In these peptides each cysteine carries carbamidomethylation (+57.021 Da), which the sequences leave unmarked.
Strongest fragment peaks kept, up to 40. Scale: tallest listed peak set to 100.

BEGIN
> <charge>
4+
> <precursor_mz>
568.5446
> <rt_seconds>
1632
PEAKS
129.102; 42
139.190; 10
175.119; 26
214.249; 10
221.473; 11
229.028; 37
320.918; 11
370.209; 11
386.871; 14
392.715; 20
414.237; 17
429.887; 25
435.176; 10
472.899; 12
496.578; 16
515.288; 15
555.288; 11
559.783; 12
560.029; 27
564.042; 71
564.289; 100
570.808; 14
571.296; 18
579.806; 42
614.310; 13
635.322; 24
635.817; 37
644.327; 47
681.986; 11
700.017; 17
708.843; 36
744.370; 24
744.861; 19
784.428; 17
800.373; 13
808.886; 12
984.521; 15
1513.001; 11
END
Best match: KRQLEEAEEEAQRANASRR [probable]
Mods: none; Precursor error: +0.8 ppm; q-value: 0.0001; Protein match: Myosin-9 (MYH9, P35579); Organism: Homo sapiens; Observed mass: 2270.149 Da; Order taken from the database: K1-E5, A11-R18
Fragment ions:
y(1)	175.119
y(10)+++	386.871
b(6)++	392.715
y(11)+++	429.887
y(12)+++	472.899
y(13)+++	496.578
y(9)++	515.288
precursor-H2O++++	564.042
precursor-NH3++++	564.289
y(10)-H2O++	570.808
y(10)-NH3++	571.296
y(10)++	579.806
y(11)-H2O++	635.322
y(11)-NH3++	635.817
y(11)++	644.327
y(12)++	708.843
y(13)++	744.370
b(6)	784.428
y(14)-NH3++	800.373
y(14)++	808.886
b(8)	984.521

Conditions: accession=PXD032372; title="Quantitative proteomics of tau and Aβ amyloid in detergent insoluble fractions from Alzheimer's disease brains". Source organism: Homo sapiens. Recorded for this sample: material: frontal cortex; clinical group: Alzheimer's disease. Protease for the digest: Lys-N. How were the spectra acquired? On Orbitrap Eclipse, using HCD.